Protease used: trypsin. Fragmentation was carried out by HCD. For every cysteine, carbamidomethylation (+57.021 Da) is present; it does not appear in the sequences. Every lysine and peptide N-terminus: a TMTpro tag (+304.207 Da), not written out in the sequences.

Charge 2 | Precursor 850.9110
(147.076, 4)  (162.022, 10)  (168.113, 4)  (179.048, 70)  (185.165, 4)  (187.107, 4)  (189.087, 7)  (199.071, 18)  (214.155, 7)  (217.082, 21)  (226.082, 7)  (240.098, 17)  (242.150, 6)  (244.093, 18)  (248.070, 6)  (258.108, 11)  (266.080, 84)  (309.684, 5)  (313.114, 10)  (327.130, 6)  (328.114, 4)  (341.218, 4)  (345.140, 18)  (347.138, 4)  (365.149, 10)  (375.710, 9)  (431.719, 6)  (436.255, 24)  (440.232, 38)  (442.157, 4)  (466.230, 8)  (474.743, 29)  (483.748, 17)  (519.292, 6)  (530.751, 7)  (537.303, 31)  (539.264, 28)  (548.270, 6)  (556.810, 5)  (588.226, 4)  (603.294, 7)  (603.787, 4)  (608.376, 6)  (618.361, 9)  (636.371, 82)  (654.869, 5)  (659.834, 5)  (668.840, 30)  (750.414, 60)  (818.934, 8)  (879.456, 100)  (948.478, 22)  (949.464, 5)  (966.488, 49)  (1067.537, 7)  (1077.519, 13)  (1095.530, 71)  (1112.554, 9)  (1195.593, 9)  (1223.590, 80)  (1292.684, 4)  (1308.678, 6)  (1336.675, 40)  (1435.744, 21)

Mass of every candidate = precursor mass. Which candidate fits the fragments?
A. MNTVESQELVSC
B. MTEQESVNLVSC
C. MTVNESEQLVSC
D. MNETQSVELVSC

Best fit: C

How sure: 99%
Fragment annotation:
| m/z | ion |
|---|---|
| 179.048 | y1 |
| 187.107 | internal-VS |
| 189.087 | internal-ES-CO |
| 199.071 | internal-ES-H2O |
| 214.155 | internal-QL-CO |
| 217.082 | internal-ES |
| 226.082 | internal-NE-H2O |
| 240.098 | internal-EQ-H2O |
| 242.150 | internal-QL |
| 244.093 | internal-NE |
| 248.070 | y2-H2O |
| 258.108 | internal-EQ |
| 266.080 | y2 |
| 327.130 | internal-SEQ-H2O |
| 341.218 | internal-QLV |
| 345.140 | internal-SEQ |
| 347.138 | y3-H2O |
| 365.149 | y3 |
| 436.255 | b1 |
| 519.292 | b2-H2O |
| 537.303 | b2 |
| 608.376 | a3 |
| 618.361 | b3-H2O |
| 636.371 | b3 |
| 750.414 | b4 |
| 879.456 | b5 |
| 948.478 | b6-H2O |
| 949.464 | b6-NH3 |
| 966.488 | b6 |
| 1067.537 | a7 |
| 1077.519 | b7-H2O |
| 1095.530 | b7 |
| 1195.593 | a8 |
| 1223.590 | b8 |
| 1308.678 | a9 |
| 1336.675 | b9 |
| 1435.744 | b10 |